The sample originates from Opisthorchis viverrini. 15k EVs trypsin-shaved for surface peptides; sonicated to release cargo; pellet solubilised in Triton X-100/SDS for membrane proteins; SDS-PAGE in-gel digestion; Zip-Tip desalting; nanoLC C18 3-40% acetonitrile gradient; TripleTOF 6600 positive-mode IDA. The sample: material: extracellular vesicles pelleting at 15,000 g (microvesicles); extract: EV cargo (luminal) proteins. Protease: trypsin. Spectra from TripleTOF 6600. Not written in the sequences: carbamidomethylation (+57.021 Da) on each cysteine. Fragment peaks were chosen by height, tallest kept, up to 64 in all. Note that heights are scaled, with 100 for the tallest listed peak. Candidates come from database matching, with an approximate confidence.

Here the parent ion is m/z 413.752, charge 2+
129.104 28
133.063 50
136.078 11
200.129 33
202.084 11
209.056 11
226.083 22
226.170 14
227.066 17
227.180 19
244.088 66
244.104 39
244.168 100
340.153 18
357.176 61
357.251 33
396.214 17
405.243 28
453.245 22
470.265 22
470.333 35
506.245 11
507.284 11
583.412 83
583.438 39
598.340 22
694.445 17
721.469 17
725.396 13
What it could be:
1. DQLLIPK 0.98
Mods: none
Formula: C38H67N9O11
Monoisotopic mass: 825.4960 Da
Observed mass: 825.489 Da
Stretches of unproven order: D1-Q2, P6-K7
Interpreted peaks: 226.083 -> b2-H2O+, 227.066 -> b2-NH3+, 244.088 -> b2+, 244.168 -> y2+, 340.153 -> b3-NH3+, 357.176 -> b3+, 357.251 -> y3+, 405.243 -> parent-NH3++, 470.265 -> b4+, 470.333 -> y4+, 583.412 -> y5+, 694.445 -> y6-NH3+